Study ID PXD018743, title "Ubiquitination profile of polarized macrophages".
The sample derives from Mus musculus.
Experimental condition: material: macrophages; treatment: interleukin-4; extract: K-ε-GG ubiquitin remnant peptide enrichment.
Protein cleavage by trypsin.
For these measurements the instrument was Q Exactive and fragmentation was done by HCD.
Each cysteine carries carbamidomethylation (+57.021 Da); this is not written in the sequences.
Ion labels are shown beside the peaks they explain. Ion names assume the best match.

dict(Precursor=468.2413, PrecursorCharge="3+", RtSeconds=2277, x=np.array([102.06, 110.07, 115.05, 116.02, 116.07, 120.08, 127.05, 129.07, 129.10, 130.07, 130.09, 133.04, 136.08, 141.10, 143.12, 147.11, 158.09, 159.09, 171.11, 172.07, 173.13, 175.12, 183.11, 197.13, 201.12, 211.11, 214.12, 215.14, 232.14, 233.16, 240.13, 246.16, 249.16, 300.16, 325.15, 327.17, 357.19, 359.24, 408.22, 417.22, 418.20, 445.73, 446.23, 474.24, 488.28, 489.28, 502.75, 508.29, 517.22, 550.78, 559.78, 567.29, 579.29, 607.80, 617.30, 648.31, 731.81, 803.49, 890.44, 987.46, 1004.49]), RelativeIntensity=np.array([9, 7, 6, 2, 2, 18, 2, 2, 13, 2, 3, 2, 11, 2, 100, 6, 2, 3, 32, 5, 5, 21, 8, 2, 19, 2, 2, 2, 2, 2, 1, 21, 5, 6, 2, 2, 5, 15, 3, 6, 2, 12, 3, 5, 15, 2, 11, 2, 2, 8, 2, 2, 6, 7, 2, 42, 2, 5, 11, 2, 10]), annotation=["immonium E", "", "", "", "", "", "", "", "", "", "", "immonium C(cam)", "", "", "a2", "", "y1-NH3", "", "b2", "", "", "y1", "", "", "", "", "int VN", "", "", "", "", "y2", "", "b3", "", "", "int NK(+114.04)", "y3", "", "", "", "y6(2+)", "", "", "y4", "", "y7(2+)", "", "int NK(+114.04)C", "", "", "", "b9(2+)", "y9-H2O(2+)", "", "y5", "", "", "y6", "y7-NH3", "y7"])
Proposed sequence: GLEVNK(+114.04)CEIAR
Confidence: high
Calculated monoisotopic mass: 1401.7034 Da
Error: -1.0 ppm
Matched intensity: 65%
Bonds covered: 9 of 10
Protein: Coronin-1A (Coro1a, O89053)
Residues: 326-336
Organism: Mus musculus
Stretches of unproven order: G1-L2